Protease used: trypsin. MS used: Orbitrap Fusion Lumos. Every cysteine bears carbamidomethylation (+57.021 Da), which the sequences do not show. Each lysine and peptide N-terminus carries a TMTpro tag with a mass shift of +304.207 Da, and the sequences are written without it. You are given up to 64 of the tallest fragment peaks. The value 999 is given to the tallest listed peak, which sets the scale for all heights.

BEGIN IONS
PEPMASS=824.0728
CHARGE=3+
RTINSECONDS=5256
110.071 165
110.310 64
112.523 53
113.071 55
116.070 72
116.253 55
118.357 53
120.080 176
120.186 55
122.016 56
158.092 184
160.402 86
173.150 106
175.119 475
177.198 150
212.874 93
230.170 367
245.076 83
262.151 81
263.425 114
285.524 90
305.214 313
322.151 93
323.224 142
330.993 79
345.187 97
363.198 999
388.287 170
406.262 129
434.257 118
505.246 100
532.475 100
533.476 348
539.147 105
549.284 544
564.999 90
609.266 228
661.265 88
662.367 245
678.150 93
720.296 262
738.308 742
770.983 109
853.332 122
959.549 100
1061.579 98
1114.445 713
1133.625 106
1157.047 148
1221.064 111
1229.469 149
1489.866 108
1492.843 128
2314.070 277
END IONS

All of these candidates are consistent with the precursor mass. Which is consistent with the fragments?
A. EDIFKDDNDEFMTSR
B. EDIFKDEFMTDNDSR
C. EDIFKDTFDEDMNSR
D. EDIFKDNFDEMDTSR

Choice D (EDIFKDNFDEMDTSR).

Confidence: almost certain
Annotation:
- 363.198: y3+
- 738.308: y6+
- 1114.445: y9+
- 549.284: b2+
- 175.119: y1+
- 305.214: intact tag
- 720.296: y6-H2O+
- 662.367: b3+
- 609.266: y5+
- 158.092: y1-NH3+
- 120.080: imm. F
- 1229.469: y10+
- 406.262: a1+
- 853.332: y7+
- 434.257: b1+
- 345.187: y3-H2O+
- 245.076: DE internal
- 262.151: y2+